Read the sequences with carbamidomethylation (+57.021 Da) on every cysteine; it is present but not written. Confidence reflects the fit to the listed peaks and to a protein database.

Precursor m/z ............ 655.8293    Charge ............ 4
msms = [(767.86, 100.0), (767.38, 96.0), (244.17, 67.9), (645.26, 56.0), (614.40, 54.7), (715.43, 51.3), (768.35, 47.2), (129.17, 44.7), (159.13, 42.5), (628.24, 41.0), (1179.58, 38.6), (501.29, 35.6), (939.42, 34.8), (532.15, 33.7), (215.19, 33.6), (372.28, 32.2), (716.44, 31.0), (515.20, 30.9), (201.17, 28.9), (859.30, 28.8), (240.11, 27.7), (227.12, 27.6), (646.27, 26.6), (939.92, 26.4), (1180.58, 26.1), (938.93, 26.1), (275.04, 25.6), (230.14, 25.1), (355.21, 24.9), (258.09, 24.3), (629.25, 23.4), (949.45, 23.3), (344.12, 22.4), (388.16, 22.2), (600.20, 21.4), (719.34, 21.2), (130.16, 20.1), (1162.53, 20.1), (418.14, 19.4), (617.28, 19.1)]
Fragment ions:
y1-H2O: 129.17
immonium W: 159.13
y2-NH3: 227.12
a2: 230.14
b2-H2O: 240.11
y2: 244.17
b2: 258.09
y3-NH3: 355.21
y3: 372.28
b3: 418.14
y4: 501.29
b4-NH3: 515.20
b4: 532.15
y5: 614.40
a5: 617.28
b5-NH3: 628.24
b5: 645.26
b5 isotope: 646.27
y6: 715.43
y6 isotope: 716.44
y12²⁺: 719.34
y13²⁺: 767.86
b7: 859.30
y16²⁺: 939.42
y8: 949.45
y10-NH3: 1162.53
y10: 1179.58
y10 isotope: 1180.58
Possible identities:
1. WACNLVDLDPEKTESFTLEKPK, probability 0.99
Modified residues: only the fixed ones; Calculated monoisotopic mass: 2619.2891 Da; Error: -0.4 ppm; Intensity explained: 72%; Organism: Trichodesmium erythraeum

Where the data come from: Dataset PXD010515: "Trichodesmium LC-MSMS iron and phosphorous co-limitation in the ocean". The sample material stems from Trichodesmium erythraeum IMS101. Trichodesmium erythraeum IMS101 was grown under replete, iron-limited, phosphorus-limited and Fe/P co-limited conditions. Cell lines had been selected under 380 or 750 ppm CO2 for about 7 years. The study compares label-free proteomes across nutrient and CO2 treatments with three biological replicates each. Sample conditions: strain: IMS101. The protease here was trypsin. Instrument | Orbitrap Fusion. MS2 resolution: low (0.5 m/z tolerance).